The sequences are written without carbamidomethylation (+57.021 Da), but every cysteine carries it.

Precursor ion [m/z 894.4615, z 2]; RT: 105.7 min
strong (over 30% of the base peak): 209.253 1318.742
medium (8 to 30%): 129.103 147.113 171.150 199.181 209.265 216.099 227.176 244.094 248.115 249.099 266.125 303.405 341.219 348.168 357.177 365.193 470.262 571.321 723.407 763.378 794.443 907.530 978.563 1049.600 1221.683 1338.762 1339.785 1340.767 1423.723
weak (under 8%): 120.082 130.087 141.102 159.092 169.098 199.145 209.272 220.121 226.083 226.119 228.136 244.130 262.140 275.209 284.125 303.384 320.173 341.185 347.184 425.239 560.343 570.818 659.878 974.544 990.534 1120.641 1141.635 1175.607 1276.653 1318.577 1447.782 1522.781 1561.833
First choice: QHVFTNATQSWLLDK
Confidence in the match: 99%
Modified residues: none; Chemical formula: C81H122N22O24; Error: +4.6 ppm; Intensity explained: 22%; Bond coverage: 7 of 14; Source protein: Large ribosomal subunit protein bL35m (mRpL35, Q8MS27); Protein's organism: Drosophila melanogaster; Observed mass: 1786.908 Da
Fragment assignments:
| m/z | ion |
|---|---|
| 249.099 | b_2-NH3+ |
| 129.103 | y_1-H2O+ |
| 266.125 | b_2+ |
| 348.168 | b_3-NH3+ |
| 1423.723 | y_12+ |
| 147.113 | y_1+ |
| 365.193 | b_3+ |
| 248.115 | b_2-H2O+ |
| 1276.653 | y_11+ |
| 159.092 | Imm-W |
| 244.130 | y_2-H2O+ |
| 1175.607 | y_10+ |
| 130.087 | y_1-NH3+ |
| 120.082 | Imm-F |
| 1522.781 | y_13+ |
| 347.184 | b_3-H2O+ |
| 990.534 | y_8+ |
| 262.140 | y_2+ |

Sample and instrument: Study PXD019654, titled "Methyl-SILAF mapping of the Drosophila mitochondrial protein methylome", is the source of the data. In terms of species, the sample is from Drosophila melanogaster. Proteolytic enzyme: trypsin. Acquired with HCD fragmentation.